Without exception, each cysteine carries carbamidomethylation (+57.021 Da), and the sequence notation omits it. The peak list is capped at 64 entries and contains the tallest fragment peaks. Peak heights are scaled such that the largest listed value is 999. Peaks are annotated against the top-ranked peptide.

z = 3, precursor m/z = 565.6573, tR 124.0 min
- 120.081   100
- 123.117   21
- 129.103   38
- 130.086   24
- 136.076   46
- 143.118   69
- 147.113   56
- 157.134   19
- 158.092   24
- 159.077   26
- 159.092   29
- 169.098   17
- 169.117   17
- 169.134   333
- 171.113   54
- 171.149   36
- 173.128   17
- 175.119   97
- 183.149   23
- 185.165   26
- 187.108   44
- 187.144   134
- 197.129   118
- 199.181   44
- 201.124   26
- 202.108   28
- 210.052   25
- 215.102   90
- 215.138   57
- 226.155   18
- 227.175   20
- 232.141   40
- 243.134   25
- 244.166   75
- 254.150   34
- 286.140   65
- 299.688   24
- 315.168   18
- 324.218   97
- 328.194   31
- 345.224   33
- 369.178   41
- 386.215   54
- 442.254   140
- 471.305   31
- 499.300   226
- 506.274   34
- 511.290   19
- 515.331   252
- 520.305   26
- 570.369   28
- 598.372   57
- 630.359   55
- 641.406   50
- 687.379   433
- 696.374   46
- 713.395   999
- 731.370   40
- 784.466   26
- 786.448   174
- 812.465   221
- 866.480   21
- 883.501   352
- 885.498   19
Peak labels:
y1+ +R: 175.119
y2+ +G: 232.141
y3+ +L: 345.224
y5+ +GL: 515.331
y6+ +D: 630.359
y7+ +G: 687.379
y8+ +V: 786.448
y9+ +P: 883.501
y9++: 442.254
b3++ +RTG: 158.092
b4+ +A: 386.215
b5+ +I: 499.300
b6+ +V: 598.372
b6++: 299.688
b7+ +D: 713.395
b8+ +V: 812.465
y9-NH3+: 866.480
b7-NH3+: 696.374
a5+: 471.305
a6+: 570.369
a8+: 784.466
internal-GL-CO: 143.118
internal-TG: 159.077
internal-VP-CO: 169.134
internal-GL: 171.113
internal-VD-CO: 187.108
internal-VP: 197.129
internal-LL-CO: 199.181
internal-VD: 215.102
internal-LL: 227.175
internal-PVG: 254.150
internal-DGL: 286.140
internal-PVGD: 369.178
Candidates:
  RTGAIVDVPVGDGLLGR, probability 0.99
Modified residues: none
Monoisotopic mass: 1693.9475 Da
Mass error: +1.5 ppm
Explained intensity: 78%
Cleavages seen: 13 of 16
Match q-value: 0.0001
Source protein: ATP synthase subunit alpha, mitochondrial (atp-1, Q9XXK1)
Location: 118-134
Precursor neutral mass: 1693.950 Da

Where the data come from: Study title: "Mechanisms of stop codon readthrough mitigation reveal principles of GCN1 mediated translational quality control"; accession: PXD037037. Species in the dataset: Caenorhabditis elegans and Homo sapiens. Proteins were digested with trypsin. Peptides were fragmented with HCD and the spectra were recorded on Q Exactive HF.